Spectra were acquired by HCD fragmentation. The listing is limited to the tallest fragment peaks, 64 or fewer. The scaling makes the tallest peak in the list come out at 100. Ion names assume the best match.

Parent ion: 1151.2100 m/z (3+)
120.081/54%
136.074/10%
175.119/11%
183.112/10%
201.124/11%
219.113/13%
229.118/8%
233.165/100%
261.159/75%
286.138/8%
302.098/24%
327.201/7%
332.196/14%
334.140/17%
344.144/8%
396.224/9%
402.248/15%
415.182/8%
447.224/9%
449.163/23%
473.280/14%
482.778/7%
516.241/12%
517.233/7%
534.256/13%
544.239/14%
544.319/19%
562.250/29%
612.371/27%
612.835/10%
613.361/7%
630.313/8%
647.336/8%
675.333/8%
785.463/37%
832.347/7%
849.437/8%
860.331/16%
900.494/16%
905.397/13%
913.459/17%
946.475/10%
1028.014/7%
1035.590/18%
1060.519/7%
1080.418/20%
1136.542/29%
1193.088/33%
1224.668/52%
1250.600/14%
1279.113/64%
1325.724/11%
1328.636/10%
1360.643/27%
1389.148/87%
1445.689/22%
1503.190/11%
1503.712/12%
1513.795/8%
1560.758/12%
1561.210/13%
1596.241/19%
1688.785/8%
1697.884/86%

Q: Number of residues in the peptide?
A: It contains 33 residues.

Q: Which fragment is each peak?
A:
| m/z | ion |
|---|---|
| 233.17 | a_2 |
| 1389.15 | y_27²⁺ |
| 1697.88 | y_17 |
| 261.16 | b_2 |
| 1279.11 | y_25²⁺ |
| 120.08 | immonium F |
| 1224.67 | y_12 |
| 785.46 | y_8 |
| 1193.09 | y_23²⁺ |
| 1136.54 | y_22²⁺ |
| 562.25 | b_5 |
| 1360.64 | y_26²⁺ |
| 302.10 | ADD internal |
| 449.16 | FADD internal |
| 1445.69 | y_28²⁺ |
| 544.32 | y_6 |
| 1596.24 | y_31²⁺ |
| 334.14 | FAD internal |
| 900.49 | y_9 |
| 402.25 | y_4 |
| 544.24 | b_5-H2O |
| 332.20 | b_3 |
| 1250.60 | y_24²⁺ |
| 473.28 | y_5 |
| 534.26 | a_5 |
| 219.11 | FA internal |
| 201.12 | DL-CO internal |
| 1325.72 | y_13 |
| 175.12 | y_1 |
| 1503.19 | y_29²⁺ |
| 136.07 | immonium Y |
| 612.84 | y_12²⁺ |
| 946.48 | y_19²⁺ |
| 447.22 | b_4 |
| 1513.80 | y_15 |
| 849.44 | y_17²⁺ |
| 415.18 | ADDL internal |
| 286.14 | DLG internal |
| 229.12 | DL internal |
| 647.34 | a_6 |
| 344.14 | DDL internal |
| 675.33 | b_6 |
| 1028.01 | y_20²⁺ |

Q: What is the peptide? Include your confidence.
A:
#1 IFADDLGYGDLGC[Carbamidomethyl]YGHPSSTTPNLDQLAAGGLR: very high, 99%

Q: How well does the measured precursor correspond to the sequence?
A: theoretical_mz=1151.2123; error=-2.0 ppm.

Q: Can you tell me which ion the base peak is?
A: The ion at m/z 233.165 is a_2, corresponding to the first 2 residues (IF), charge 1+, minus CO.